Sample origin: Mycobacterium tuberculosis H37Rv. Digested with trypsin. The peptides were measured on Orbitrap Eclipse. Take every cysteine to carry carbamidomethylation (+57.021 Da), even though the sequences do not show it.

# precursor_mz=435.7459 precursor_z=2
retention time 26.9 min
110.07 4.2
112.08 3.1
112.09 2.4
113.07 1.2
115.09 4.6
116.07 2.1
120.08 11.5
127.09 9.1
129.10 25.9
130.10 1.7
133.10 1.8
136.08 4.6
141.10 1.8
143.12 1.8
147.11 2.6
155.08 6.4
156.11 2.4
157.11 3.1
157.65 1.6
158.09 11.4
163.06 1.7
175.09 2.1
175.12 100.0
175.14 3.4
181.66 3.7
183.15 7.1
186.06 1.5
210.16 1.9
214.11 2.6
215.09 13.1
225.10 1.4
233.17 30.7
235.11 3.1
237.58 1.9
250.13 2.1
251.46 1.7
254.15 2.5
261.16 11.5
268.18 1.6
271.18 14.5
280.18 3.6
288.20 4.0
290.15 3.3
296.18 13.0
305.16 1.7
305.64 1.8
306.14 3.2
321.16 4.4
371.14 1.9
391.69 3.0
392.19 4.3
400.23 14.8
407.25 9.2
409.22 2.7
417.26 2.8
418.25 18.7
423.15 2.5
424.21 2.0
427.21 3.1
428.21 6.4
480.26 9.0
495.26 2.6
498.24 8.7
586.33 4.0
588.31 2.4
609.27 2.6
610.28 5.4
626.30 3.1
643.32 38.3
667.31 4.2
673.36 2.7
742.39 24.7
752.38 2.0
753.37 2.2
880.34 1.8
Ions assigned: imm R-NH3 (112.09); imm Y (136.08); y1-H2O (157.11); y1-NH3 (158.09); y1 (175.12); b2-H2O (210.16); YAA internal (306.14); y2-NH3 (321.16); y3-NH3 (392.19); y3 (409.22); y4 (480.26); y5-NH3 (626.30); y5 (643.32); y6 (742.39)
Ranked matches:
  KVYAAYR - 0.99
Mods: none
Formula: C41H63N11O10
Theoretical neutral mass: 869.4759 Da
Precursor mass error: +1.5 ppm
Bond coverage: 5 of 6
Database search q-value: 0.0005
Source protein: Pyruvate dehydrogenase E1 component (aceE, P9WIS9)
Location: 398-404
Species: Mycobacterium tuberculosis
Precursor neutral mass: 869.477 Da